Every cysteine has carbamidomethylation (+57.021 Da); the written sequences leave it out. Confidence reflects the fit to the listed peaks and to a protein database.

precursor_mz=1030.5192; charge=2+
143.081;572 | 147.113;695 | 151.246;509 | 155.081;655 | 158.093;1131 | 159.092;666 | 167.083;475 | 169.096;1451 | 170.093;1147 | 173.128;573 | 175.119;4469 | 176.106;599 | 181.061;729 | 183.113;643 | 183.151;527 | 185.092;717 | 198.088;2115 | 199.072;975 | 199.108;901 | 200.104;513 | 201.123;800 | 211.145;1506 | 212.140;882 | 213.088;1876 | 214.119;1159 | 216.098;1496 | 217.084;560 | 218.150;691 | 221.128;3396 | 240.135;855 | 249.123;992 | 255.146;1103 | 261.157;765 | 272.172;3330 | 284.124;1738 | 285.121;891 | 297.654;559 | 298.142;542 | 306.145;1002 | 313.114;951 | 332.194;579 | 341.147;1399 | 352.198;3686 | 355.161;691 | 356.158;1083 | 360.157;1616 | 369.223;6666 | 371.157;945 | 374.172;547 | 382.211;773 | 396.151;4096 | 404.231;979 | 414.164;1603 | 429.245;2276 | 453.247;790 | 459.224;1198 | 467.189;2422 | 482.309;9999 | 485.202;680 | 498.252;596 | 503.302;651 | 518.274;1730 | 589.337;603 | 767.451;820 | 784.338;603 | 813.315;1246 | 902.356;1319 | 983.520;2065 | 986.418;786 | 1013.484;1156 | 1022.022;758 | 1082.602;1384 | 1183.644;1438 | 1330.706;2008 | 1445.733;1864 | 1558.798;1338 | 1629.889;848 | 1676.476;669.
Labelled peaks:
175.119	y1 +R
272.172	y2 +P
369.223	y3 +P
482.309	y4 +L
767.451	y7 +VAD
983.520	y9 +SE
1082.602	y10 +V
1183.644	y11 +T
1330.706	y12 +F
1445.733	y13 +D
1558.798	y14 +L
216.098	b2 +QS
158.093	y1-NH3
255.146	y2-NH3
352.198	y3-NH3
198.088	b2-H2O
199.072	b2-NH3
313.114	b4-NH3
414.164	b5-NH3
485.202	b6-NH3
1022.022	precursor-NH3²⁺
173.128	internal-TV-CO
183.113	internal-TV-H2O
183.151	internal-LP-CO
201.123	internal-TV
211.145	internal-LP
217.084	internal-SE
221.128	internal-FT-CO
249.123	internal-FT
Peptide matches:
* QSGGTALDFTVSEVADLPPR (0.99)
Mods: none | Calculated mass: 2059.0222 Da | Precursor error: +0.8 ppm | Share of listed intensity explained: 54% | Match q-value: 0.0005 | Species: Chlamydomonas reinhardtii | Observed mass: 2059.024 Da

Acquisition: Taxon: Chlamydomonas reinhardtii. The sample: strain: M32; genotype: wild type; material: isolated cilia. Digestion was done with trypsin. Instrument used: Q Exactive HF. Fragmentation used: HCD.